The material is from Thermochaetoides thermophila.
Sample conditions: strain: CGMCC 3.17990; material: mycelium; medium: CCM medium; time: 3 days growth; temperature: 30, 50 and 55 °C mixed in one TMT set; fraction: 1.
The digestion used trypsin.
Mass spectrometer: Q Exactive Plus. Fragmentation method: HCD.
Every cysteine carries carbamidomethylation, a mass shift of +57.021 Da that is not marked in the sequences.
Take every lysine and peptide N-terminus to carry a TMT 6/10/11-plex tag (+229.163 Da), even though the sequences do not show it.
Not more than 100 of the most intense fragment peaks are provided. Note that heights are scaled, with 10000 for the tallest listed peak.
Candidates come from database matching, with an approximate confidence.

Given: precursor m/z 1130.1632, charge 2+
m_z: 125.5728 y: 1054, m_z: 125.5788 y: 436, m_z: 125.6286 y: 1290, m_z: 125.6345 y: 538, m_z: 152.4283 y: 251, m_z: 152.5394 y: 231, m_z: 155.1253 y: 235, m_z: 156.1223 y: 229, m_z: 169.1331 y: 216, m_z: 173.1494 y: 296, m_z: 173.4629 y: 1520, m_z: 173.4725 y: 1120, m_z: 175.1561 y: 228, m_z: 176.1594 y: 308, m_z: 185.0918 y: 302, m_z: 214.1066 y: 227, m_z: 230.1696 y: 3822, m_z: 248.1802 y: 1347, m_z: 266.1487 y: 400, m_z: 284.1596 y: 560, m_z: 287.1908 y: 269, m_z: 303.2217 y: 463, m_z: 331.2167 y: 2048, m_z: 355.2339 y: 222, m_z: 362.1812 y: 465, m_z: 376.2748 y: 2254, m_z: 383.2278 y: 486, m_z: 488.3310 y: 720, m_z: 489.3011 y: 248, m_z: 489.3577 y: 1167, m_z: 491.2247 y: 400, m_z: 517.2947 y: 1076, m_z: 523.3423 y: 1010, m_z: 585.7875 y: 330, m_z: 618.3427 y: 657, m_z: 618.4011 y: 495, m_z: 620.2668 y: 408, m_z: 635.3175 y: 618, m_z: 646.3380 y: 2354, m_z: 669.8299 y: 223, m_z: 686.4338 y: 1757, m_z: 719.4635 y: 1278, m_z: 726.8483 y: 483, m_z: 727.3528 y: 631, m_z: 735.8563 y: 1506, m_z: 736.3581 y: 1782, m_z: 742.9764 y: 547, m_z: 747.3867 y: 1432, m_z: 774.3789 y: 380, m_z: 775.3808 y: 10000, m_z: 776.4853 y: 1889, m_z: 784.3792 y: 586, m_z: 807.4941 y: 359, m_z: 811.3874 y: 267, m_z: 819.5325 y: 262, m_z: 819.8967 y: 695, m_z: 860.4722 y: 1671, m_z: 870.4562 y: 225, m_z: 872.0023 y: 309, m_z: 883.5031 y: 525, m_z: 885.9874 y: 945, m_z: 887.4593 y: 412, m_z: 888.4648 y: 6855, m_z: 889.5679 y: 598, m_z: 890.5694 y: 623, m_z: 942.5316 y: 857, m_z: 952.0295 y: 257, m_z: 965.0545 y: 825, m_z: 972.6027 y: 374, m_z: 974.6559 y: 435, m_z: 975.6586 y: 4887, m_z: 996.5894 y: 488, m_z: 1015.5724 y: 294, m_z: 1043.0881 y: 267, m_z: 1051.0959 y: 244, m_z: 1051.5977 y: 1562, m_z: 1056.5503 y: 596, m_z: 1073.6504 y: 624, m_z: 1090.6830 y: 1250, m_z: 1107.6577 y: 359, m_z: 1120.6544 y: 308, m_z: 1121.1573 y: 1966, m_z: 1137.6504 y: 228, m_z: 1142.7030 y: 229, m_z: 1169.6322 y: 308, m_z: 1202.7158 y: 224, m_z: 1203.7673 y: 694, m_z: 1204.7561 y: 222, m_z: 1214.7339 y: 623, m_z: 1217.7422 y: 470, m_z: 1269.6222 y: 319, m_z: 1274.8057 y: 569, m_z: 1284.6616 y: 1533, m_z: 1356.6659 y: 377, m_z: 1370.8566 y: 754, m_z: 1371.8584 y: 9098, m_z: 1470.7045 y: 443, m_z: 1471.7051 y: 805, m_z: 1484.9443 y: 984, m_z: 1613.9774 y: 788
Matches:
1. TWEEIPALDKELK	99%
Modified residues: only the fixed ones
Formula: C96[13C]12H174N19[15N]3O29
Mass error: -0.5 ppm
Matched intensity: 63%
Bond coverage: 12 of 12
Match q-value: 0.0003
Order taken from the database: none
Explained peaks:
- 376.2748: y1
- 489.3577: y2
- 618.4011: y3
- 975.6586: y4
- 1090.6830: y5
- 1203.7673: y6
- 1274.8057: y7
- 1371.8584: y8
- 686.4338: y8++
- 1484.9443: y9
- 742.9764: y9++
- 1613.9774: y10
- 807.4941: y10++
- 965.0545: y12++
- 331.2167: b1
- 517.2947: b2
- 646.3380: b3
- 775.3808: b4
- 888.4648: b5
- 1056.5503: b7
- 1169.6322: b8
- 1284.6616: b9
- 885.9874: b11++
- 942.5316: b12++
- 1073.6504: y5-NH3
- 870.4562: b5-H2O
- 303.2217: a1
- 489.3011: a2
- 618.3427: a3
- 747.3867: a4
- 860.4722: a5
- 1121.1573: p-H2O++
- 883.5031: internal PALDKE
- 230.1696: cleaved tag